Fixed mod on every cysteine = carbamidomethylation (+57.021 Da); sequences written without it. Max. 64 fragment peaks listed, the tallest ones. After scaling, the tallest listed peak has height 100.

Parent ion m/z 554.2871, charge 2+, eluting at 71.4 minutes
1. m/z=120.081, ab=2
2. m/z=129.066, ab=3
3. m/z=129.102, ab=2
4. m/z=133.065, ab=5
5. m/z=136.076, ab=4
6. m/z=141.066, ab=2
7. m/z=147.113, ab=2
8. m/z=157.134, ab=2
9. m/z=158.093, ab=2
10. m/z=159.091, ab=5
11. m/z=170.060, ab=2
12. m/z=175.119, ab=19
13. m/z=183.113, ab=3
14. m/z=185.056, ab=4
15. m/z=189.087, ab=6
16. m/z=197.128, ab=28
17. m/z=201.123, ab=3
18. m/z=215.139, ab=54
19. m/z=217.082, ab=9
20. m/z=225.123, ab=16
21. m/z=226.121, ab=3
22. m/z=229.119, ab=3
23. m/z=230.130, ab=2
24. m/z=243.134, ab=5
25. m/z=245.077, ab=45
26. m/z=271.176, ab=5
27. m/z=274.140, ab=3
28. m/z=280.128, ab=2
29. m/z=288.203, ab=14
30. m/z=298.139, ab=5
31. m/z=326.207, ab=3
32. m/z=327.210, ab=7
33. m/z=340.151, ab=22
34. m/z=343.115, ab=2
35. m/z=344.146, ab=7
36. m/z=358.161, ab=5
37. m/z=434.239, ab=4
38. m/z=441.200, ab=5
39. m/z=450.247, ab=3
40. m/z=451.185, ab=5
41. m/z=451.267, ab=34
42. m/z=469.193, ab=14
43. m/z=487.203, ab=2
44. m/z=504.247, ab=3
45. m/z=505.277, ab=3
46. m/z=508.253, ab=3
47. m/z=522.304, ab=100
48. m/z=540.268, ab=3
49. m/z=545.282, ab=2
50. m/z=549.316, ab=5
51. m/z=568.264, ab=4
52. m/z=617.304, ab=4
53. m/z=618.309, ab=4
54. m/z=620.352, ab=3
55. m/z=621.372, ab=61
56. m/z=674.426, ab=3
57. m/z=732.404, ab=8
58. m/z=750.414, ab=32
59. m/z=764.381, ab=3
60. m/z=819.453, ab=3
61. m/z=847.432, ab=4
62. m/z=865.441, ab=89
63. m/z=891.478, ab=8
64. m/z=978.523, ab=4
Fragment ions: y1 (175.119); y2 (288.203); y3 (451.267); y4 (522.304); y5 (621.372); y6 (750.414); y7 (865.441); y8 (978.523); b2 (243.134); b3 (358.161); b4 (487.203); y1-NH3 (158.093); y2-NH3 (271.176); y3-NH3 (434.239); y4-NH3 (505.277); y6-H2O (732.404); y7-H2O (847.432); b2-H2O (225.123); b3-H2O (340.151); b4-H2O (469.193); b5-H2O (568.264); a2 (215.139); parent-H2O^2 (545.282); internal-LD-CO (201.123); internal-DE-CO (217.082); internal-LD (229.119); internal-DE (245.077); internal-DEV (344.146); imm. Y (136.076)
Top candidate: ELDEVAYLR [near certain, 99%]
Mods: none
Precursor mass error: -1.0 ppm
Intensity explained: 80%
Bonds covered: 8 of 8
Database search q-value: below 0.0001
Protein match: Transcriptional repressor NrdR (nrdR, P9WIZ1)
Protein's organism: Mycobacterium tuberculosis
Residues whose order the peaks leave open: none

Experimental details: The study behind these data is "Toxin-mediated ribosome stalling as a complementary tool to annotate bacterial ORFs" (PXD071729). Sampled organism(s): Mycobacterium tuberculosis H37Rv. The protease here was trypsin. The instrument in this experiment was Orbitrap Eclipse.